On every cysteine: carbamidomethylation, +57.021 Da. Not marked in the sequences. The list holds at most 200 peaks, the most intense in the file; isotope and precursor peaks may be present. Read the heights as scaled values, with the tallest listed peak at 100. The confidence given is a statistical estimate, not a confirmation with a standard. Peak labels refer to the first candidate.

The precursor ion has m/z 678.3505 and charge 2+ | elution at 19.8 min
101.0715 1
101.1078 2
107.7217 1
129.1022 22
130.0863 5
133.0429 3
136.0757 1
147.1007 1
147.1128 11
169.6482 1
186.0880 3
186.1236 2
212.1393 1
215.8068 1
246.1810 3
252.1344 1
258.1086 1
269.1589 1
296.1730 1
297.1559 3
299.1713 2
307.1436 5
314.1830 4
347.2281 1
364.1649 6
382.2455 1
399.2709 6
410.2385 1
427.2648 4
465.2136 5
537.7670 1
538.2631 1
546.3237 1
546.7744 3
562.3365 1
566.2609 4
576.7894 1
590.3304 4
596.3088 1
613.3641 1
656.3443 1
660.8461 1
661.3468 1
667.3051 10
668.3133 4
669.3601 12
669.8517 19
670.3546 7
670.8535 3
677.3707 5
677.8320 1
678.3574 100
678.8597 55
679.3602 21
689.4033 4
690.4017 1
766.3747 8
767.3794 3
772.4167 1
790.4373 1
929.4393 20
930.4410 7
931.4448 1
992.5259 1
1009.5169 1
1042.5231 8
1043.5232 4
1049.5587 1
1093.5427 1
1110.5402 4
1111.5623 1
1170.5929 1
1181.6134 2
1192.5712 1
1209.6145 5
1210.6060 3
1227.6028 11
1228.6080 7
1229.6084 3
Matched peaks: y1 147.1128; y2 307.1436; y3 364.1649; y4 465.2136; y5 566.2609; y6 667.3051; y7 766.3747; y8 929.4393; y9 1042.5231; y10 1170.5929; y11 1227.6028; b2 186.1236; b3 314.1830; b4 427.2648; b5 590.3304; b6 689.4033; b7 790.4373; b10 1049.5587; y1-H2O 129.1022; y1-NH3 130.0863; y10-H2O++ 576.7894; b3-H2O 296.1730; b3-NH3 297.1559; b4-NH3 410.2385; b11-NH3 1192.5712; a1 101.1078; a4 399.2709; a5 562.3365; parent++ 678.3574; GQ internal 186.0880; GQI internal 299.1713; imm(Q) 101.0715; imm(C(cam)) 133.0429; imm(Y) 136.0757; y6 isotope 668.3133; parent++ isotope 678.8597; parent++ 2nd isotope 679.3602; b6 isotope 690.4017; y7 isotope 767.3794; y8 isotope 930.4410; y8 2nd isotope 931.4448; y9 isotope 1043.5232; y11 isotope 1228.6080; y11 2nd isotope 1229.6084
Candidate: KGQIYVTTTGCK 99%
Monoisotopic mass: 1354.6915 Da | Error: -3.7 ppm | Protein match: Adenosylhomocysteinase (A0A7M6UV94) | Residues whose order the peaks leave open: none
Apparently also in the isolation window: QEIGRPEAGATVK/2 at m/z 678.36, with y2 246.1810; b2 258.1086; y3 347.2281; y6 546.3237; y8 772.4167; b12 1209.6145

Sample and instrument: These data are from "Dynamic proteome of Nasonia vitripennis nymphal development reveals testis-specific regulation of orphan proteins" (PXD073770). Source organism: Nasonia vitripennis. Protease for the digest: trypsin. The mass spectrometer used for acquisition was Q Exactive HF.